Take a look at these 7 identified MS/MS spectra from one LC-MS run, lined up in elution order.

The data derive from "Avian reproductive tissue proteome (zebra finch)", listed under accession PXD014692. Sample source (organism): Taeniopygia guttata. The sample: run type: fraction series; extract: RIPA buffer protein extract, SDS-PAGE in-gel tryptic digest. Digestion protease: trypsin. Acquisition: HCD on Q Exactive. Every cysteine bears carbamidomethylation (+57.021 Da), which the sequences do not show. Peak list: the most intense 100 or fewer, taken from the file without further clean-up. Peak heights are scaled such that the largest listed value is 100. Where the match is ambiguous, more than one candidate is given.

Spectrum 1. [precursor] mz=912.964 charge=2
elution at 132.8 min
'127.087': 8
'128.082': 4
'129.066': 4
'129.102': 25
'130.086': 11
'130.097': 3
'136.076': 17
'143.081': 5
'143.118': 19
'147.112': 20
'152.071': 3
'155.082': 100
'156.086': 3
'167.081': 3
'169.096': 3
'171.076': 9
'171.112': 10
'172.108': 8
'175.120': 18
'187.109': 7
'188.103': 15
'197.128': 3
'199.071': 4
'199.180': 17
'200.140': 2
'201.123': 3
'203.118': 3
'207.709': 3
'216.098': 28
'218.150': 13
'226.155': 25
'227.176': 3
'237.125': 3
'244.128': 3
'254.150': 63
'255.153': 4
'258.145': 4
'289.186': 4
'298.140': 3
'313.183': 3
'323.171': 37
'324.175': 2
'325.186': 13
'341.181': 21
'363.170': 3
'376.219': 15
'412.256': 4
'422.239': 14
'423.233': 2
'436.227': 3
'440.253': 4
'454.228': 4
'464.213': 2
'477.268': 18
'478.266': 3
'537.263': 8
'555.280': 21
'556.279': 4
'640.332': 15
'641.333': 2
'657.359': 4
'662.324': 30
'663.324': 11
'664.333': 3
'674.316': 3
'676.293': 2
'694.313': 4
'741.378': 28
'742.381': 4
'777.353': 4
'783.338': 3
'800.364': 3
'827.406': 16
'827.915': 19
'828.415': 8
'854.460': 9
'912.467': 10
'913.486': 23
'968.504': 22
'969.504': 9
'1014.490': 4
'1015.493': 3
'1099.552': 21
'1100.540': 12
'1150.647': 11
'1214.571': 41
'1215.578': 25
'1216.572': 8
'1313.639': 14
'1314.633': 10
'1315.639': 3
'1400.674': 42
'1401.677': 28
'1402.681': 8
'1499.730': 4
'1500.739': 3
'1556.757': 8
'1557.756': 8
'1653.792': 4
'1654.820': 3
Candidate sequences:
1. AVPGVSVDMNITYTSAAK selected as M+1 (prob. 0.99)
Molecular formula: C79H130N20O27S | Intensity explained: 57%
Interpreted peaks: 147.112 is y1, 218.150 is y2, 289.186 is y3, 376.219 is y4, 477.268 is y5, 640.332 is y6, 741.378 is y7, 854.460 is y8, 968.504 is y9, 1099.552 is y10, 1214.571 is y11, 1313.639 is y12, 1400.674 is y13, 1499.730 is y14, 1556.757 is y15, 1653.792 is y16, 827.406 is y16(2+), 171.112 is b2, 325.186 is b4, 129.102 is y1-H2O, 130.086 is y1-NH3, 200.140 is y2-H2O, 201.123 is y2-NH3, 143.118 is a2, 912.467 is precursor(2+), 244.128 is int(GVS), 254.150 is int(VPG), 341.181 is int(PGVS), 440.253 is int(PGVSV), 555.280 is int(PGVSVD), 136.076 is Y immonium, 255.153 is int(VPG) isotope, 556.279 is int(PGVSVD) isotope, 641.333 is y6 isotope, 742.381 is y7 isotope, 827.915 is y16(2+) isotope, 828.415 is y16(2+) 2nd isotope, 969.504 is y9 isotope, 1215.578 is y11 isotope, 1216.572 is y11 2nd isotope, 1314.633 is y12 isotope, 1315.639 is y12 2nd isotope, 1401.677 is y13 isotope, 1402.681 is y13 2nd isotope, 1500.739 is y14 isotope, 1557.756 is y15 isotope

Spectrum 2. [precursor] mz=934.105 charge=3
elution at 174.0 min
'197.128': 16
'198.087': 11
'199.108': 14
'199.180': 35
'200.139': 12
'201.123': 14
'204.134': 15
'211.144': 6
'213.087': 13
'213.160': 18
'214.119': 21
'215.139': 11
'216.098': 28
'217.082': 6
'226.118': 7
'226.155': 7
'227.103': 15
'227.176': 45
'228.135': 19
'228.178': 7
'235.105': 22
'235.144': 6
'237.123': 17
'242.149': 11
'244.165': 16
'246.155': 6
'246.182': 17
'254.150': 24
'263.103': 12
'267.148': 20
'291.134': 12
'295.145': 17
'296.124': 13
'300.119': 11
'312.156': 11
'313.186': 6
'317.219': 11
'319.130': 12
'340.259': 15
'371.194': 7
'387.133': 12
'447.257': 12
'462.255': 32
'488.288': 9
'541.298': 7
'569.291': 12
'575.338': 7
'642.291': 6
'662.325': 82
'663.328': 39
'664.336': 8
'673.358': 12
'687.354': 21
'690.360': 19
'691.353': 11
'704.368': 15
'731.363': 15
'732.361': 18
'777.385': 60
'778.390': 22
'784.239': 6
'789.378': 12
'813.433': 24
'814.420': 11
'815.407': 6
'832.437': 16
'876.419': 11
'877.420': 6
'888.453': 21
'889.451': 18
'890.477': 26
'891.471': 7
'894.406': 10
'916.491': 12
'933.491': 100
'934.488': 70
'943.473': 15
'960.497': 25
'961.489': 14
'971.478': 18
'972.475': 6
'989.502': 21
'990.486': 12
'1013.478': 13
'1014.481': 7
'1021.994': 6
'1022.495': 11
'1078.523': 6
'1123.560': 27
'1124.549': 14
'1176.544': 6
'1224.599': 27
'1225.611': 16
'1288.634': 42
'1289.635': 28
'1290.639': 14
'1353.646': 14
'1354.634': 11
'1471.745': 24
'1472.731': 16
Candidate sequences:
1. SPDVGLYGVTPECAETYQQELSEVK selected as M+1 (prob. 0.99)
Molecular formula: C121H187N29O45S | Intensity explained: 23% | Protein match: IQ motif containing GTPase activating protein 1 (IQGAP1, H0ZJI3)
Interpreted peaks: 246.182 is y2, 462.255 is y4, 575.338 is y5, 832.437 is y7, 960.497 is y8, 1123.560 is y9, 1224.599 is y10, 1353.646 is y11, 300.119 is b3, 569.291 is b6, 732.361 is b7, 789.378 is b8, 888.453 is b9, 989.502 is b10, 687.354 is y6-NH3, 814.420 is y7-H2O, 815.407 is y7-NH3, 943.473 is y8-NH3, 971.478 is b10-H2O, 541.298 is a6, 312.156 is int(PDV), 371.194 is int(QEL), 387.133 is int(PEC), 889.451 is b9 isotope, 972.475 is b10-H2O isotope, 1225.611 is y10 isotope

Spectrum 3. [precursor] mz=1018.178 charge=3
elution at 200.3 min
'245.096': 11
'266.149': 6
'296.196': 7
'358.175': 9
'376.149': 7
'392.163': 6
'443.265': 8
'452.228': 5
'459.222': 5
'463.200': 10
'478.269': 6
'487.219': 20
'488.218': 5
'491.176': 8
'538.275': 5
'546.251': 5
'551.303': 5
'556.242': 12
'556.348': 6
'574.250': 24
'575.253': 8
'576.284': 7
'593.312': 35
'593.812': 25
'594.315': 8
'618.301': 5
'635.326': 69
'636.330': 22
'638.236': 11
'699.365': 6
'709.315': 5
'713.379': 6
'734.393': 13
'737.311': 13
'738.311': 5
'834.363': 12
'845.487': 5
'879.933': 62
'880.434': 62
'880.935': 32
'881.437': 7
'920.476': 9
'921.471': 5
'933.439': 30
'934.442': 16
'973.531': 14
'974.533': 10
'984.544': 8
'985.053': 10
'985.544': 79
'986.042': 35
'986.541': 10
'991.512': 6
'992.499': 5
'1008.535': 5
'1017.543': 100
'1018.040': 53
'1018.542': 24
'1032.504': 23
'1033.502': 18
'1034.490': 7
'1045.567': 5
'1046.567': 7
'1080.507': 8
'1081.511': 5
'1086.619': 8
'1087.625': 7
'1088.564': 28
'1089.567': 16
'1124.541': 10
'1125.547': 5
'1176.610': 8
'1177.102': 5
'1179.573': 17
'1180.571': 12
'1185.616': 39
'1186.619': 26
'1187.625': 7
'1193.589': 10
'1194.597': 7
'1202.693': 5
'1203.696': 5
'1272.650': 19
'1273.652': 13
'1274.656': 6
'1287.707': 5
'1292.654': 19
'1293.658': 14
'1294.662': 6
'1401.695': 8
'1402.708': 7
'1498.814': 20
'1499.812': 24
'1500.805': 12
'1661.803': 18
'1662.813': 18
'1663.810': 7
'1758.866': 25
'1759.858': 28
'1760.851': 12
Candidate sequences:
1. VPYDDFPVVFLPPYESPPAWVPPHER selected as M+2 (prob. 0.99)
Molecular formula: C149H204N32O38 | Intensity explained: 61%
Interpreted peaks: 538.275 is y4, 635.326 is y5, 734.393 is y6, 920.476 is y7, 991.512 is y8, 1088.564 is y9, 1185.616 is y10, 593.312 is y10(2+), 1272.650 is y11, 1401.695 is y12, 1661.803 is y14, 1758.866 is y15, 879.933 is y15(2+), 737.311 is b6, 834.363 is b7, 933.439 is b8, 1032.504 is b9, 1179.573 is b10, 1292.654 is b11, 618.301 is y5-NH3, 452.228 is y7-NH3(2+), 709.315 is a6, 266.149 is int(PPA), 296.196 is int(PVV), 358.175 is int(PPY), 376.149 is int(PYD), 443.265 is int(FPVV), 459.222 is int(DFPV), 487.219 is int(PPYE), 491.176 is int(PYDD), 556.348 is int(PVVFL), 574.250 is int(PPYES), 488.218 is int(PPYE) isotope, 575.253 is int(PPYES) isotope, 593.812 is y10(2+) isotope, 594.315 is y10(2+) 2nd isotope, 636.330 is y5 isotope, 738.311 is b6 isotope, 880.434 is y15(2+) isotope, 880.935 is y15(2+) 2nd isotope, 881.437 is y15(2+) 3rd isotope, 921.471 is y7 isotope, 934.442 is b8 isotope, 1033.502 is b9 isotope, 1089.567 is y9 isotope, 1180.571 is b10 isotope, 1186.619 is y10 isotope, 1187.625 is y10 2nd isotope, 1273.652 is y11 isotope, 1274.656 is y11 2nd isotope, 1293.658 is b11 isotope, 1294.662 is b11 2nd isotope, 1402.708 is y12 isotope, 1662.813 is y14 isotope, 1663.810 is y14 2nd isotope, 1759.858 is y15 isotope, 1760.851 is y15 2nd isotope

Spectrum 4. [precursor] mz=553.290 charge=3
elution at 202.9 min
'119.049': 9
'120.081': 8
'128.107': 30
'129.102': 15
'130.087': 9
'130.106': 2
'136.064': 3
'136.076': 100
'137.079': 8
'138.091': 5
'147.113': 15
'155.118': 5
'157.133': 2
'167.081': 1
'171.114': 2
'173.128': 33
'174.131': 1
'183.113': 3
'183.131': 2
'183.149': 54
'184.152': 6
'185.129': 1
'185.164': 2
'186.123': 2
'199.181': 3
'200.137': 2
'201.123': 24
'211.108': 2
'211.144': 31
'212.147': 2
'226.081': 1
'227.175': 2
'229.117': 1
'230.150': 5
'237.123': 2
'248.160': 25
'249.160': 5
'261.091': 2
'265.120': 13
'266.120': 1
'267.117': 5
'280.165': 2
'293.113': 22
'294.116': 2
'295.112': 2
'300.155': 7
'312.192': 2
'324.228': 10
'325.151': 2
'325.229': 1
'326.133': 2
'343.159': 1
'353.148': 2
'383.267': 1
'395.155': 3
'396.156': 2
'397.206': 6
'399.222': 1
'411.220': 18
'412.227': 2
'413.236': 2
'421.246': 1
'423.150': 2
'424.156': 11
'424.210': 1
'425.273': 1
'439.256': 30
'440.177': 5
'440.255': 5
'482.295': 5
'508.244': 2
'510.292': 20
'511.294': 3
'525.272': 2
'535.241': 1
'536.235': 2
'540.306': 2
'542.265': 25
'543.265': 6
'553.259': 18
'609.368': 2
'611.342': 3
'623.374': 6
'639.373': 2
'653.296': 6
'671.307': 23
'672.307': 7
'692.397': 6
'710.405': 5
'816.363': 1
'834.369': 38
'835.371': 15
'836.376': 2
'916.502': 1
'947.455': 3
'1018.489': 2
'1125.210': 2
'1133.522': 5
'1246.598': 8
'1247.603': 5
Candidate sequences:
1. VTPILDAIYEMYTK selected as M+1 (prob. 0.99)
Molecular formula: C77H121N15O23S | Intensity explained: 82% | Protein match: Glycolipid transfer protein (GLTP, H0ZAP4)
Interpreted peaks: 147.113 is y1, 248.160 is y2, 411.220 is y3, 542.265 is y4, 671.307 is y5, 834.369 is y6, 947.455 is y7, 1018.489 is y8, 1133.522 is y9, 1246.598 is y10, 201.123 is b2, 639.373 is b6, 710.405 is b7, 129.102 is y1-H2O, 130.087 is y1-NH3, 230.150 is y2-H2O, 653.296 is y5-H2O, 816.363 is y6-H2O, 183.113 is b2-H2O, 280.165 is b3-H2O, 692.397 is b7-H2O, 173.128 is a2, 157.133 is int(AI-CO), 183.149 is int(PI-CO), 185.129 is int(AI), 199.181 is int(IL-CO), 211.144 is int(PI), 227.175 is int(IL), 229.117 is int(LD), 237.123 is int(YT-CO), 261.091 is int(EM), 265.120 is int(YT), 267.117 is int(MY-CO), 293.113 is int(YE), 295.112 is int(MY), 300.155 is int(LDA), 312.192 is int(TPI), 324.228 is int(PIL), 396.156 is int(MYT), 413.236 is int(ILDA), 424.156 is int(YEM), 425.273 is int(TPIL), 439.256 is int(PILD), 510.292 is int(PILDA), 623.374 is int(PILDAI), 136.076 is Y immonium, 130.106 is y1-H2O isotope, 137.079 is Y immonium isotope, 174.131 is a2 isotope, 184.152 is int(PI-CO) isotope, 212.147 is int(PI) isotope, 294.116 is int(YE) isotope, 325.229 is int(PIL) isotope, 412.227 is y3 isotope, 440.255 is int(PILD) isotope, 511.294 is int(PILDA) isotope, 543.265 is y4 isotope, 672.307 is y5 isotope, 835.371 is y6 isotope, 836.376 is y6 2nd isotope, 1247.603 is y10 isotope

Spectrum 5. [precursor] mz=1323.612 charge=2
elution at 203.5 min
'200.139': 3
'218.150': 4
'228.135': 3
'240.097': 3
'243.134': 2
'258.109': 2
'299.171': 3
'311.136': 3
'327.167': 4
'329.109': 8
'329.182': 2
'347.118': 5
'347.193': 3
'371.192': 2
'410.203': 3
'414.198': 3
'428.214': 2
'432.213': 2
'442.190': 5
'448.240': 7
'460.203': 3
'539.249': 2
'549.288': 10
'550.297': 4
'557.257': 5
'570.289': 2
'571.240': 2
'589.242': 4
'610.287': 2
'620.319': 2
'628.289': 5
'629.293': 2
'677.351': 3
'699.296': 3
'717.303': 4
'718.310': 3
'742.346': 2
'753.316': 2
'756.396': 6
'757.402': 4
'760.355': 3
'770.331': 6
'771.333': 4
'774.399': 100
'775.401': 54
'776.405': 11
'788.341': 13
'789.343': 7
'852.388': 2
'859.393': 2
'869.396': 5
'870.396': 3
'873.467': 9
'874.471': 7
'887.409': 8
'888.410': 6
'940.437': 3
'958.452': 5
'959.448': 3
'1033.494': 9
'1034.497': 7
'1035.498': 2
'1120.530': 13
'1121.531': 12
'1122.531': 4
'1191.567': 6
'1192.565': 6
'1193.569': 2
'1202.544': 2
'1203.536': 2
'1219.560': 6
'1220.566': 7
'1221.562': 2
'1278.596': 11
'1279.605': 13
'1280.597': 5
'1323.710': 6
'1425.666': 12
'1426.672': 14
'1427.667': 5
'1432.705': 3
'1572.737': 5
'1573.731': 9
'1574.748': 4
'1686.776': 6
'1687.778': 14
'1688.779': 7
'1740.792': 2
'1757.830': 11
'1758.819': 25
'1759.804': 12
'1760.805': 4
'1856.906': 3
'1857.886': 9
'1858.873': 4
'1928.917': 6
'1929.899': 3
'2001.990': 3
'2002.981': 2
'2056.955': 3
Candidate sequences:
1. DSGSIEQAVANFFSASCVPGATTEAK selected as M+2 (prob. 0.98)
Molecular formula: C112H174N30O42S | Intensity explained: 78% | Protein match: Ovotransferrin (TF, H0Z885)
Interpreted peaks: 218.150 is y2, 347.193 is y3, 448.240 is y4, 549.288 is y5, 620.319 is y6, 677.351 is y7, 774.399 is y8, 873.467 is y9, 1033.494 is y10, 1120.530 is y11, 1191.567 is y12, 1278.596 is y13, 1425.666 is y14, 1572.737 is y15, 1686.776 is y16, 347.118 is b4, 460.203 is b5, 589.242 is b6, 717.303 is b7, 788.341 is b8, 887.409 is b9, 958.452 is b10, 1219.560 is b12, 200.139 is y2-H2O, 329.182 is y3-H2O, 1740.792 is y17-NH3, 329.109 is b4-H2O, 442.190 is b5-H2O, 571.240 is b6-H2O, 699.296 is b7-H2O, 770.331 is b8-H2O, 869.396 is b9-H2O, 940.437 is b10-H2O, 240.097 is int(EQ-H2O), 243.134 is int(IE), 258.109 is int(EQ), 299.171 is int(QAV), 327.167 is int(PGAT), 371.192 is int(IEQ), 428.214 is int(EQAV), 557.257 is int(PGATTE), 718.310 is b7 isotope, 771.333 is b8-H2O isotope, 775.401 is y8 isotope, 776.405 is y8 2nd isotope, 789.343 is b8 isotope, 870.396 is b9-H2O isotope, 874.471 is y9 isotope, 888.410 is b9 isotope, 959.448 is b10 isotope, 1034.497 is y10 isotope, 1035.498 is y10 2nd isotope, 1121.531 is y11 isotope, 1122.531 is y11 2nd isotope, 1192.565 is y12 isotope, 1193.569 is y12 2nd isotope, 1220.566 is b12 isotope, 1221.562 is b12 2nd isotope, 1279.605 is y13 isotope, 1280.597 is y13 2nd isotope, 1426.672 is y14 isotope, 1427.667 is y14 2nd isotope, 1573.731 is y15 isotope, 1574.748 is y15 2nd isotope, 1687.778 is y16 isotope, 1688.779 is y16 2nd isotope

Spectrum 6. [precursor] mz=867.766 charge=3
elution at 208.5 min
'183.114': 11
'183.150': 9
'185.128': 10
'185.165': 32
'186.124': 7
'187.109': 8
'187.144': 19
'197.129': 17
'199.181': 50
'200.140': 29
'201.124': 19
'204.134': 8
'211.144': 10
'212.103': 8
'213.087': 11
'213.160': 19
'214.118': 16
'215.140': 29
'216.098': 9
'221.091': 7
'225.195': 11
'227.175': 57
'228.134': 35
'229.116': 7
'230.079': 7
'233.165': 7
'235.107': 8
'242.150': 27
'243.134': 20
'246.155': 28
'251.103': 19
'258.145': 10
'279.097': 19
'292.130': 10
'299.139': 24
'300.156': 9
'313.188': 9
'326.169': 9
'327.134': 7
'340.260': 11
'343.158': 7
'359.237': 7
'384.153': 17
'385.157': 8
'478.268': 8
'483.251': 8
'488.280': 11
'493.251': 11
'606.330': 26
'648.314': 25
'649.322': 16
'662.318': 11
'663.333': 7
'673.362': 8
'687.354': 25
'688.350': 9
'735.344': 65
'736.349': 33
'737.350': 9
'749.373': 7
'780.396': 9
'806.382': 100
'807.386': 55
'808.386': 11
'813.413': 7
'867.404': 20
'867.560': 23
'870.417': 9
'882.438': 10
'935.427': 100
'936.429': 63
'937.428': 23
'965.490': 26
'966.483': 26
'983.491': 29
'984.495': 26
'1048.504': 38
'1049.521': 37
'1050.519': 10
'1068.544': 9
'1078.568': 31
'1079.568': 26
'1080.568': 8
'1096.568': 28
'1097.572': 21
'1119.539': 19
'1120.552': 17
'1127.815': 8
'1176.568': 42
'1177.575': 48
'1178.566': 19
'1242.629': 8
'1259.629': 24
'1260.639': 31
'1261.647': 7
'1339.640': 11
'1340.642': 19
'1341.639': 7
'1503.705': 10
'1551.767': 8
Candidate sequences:
1. LNQHIFETIYYGALEASCELAR selected as M+3 (prob. 0.99)
Molecular formula: C116H176N30O36S | Intensity explained: 67%
Interpreted peaks: 246.155 is y2, 359.237 is y3, 488.280 is y4, 648.314 is y5, 735.344 is y6, 806.382 is y7, 935.427 is y8, 1048.504 is y9, 1119.539 is y10, 1176.568 is y11, 1339.640 is y12, 228.134 is b2, 493.251 is b4, 606.330 is b5, 882.438 is b7, 983.491 is b8, 1096.568 is b9, 1259.629 is b10, 1177.575 is y20-NH3(2+), 965.490 is b8-H2O, 966.483 is b8-NH3, 483.251 is b8-H2O(2+), 1078.568 is b9-H2O, 1242.629 is b10-NH3, 200.140 is a2, 185.128 is int(AL), 187.144 is int(TI-CO), 197.129 is int(TI-H2O), 215.140 is int(TI), 221.091 is int(YG), 242.150 is int(GAL), 243.134 is int(LE), 292.130 is int(YGA), 299.139 is int(YY-CO), 327.134 is int(YY), 384.153 is int(YYG), 385.157 is int(YYG) isotope, 649.322 is y5 isotope, 736.349 is y6 isotope, 737.350 is y6 2nd isotope, 807.386 is y7 isotope, 808.386 is y7 2nd isotope, 936.429 is y8 isotope, 937.428 is y8 2nd isotope, 984.495 is b8 isotope, 1079.568 is b9-H2O isotope, 1080.568 is b9-H2O 2nd isotope, 1097.572 is b9 isotope, 1260.639 is b10 isotope, 1261.647 is b10 2nd isotope, 1340.642 is y12 isotope, 1341.639 is y12 2nd isotope

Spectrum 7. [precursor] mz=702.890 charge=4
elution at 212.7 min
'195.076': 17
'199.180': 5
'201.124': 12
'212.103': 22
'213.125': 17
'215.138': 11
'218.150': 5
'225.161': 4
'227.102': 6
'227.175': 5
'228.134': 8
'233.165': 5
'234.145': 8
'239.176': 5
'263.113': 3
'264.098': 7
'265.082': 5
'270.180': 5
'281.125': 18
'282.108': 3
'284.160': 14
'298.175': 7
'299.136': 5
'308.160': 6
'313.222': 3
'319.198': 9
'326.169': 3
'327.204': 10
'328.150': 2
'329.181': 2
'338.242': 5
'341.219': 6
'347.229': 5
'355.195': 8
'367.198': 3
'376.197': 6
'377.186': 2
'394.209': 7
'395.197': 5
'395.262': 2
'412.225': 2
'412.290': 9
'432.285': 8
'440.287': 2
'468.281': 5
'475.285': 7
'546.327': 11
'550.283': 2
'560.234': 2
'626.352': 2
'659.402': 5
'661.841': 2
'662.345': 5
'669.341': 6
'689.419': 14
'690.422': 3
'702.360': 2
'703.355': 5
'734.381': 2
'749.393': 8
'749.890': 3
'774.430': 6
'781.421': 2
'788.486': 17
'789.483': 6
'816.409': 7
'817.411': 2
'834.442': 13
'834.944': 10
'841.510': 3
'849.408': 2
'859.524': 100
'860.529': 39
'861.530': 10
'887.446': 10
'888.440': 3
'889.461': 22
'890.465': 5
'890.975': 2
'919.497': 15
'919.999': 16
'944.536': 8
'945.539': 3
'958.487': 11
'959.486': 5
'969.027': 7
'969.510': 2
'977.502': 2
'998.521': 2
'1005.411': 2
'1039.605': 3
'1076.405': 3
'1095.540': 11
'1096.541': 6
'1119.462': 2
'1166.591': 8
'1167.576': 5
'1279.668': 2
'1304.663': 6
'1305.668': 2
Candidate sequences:
1. AAGSVWKGLVGLGLFALAHAAFSAAQHR selected as M+2 (prob. 0.90)
Molecular formula: C130H200N38O32 | Intensity explained: 19% | Protein match: Membrane magnesium transporter (MMGT1, A0A674HMY5)
Interpreted peaks: 669.341 is y6, 816.409 is y7, 887.446 is y8, 958.487 is y9, 1095.540 is y10, 1166.591 is y11, 1279.668 is y12, 749.393 is y14(2+), 834.442 is y16(2+), 919.497 is y18(2+), 969.027 is y19(2+), 326.169 is y6-H2O(2+), 749.890 is y14(2+) isotope, 817.411 is y7 isotope, 834.944 is y16(2+) isotope, 919.999 is y18(2+) isotope, 959.486 is y9 isotope, 1096.541 is y10 isotope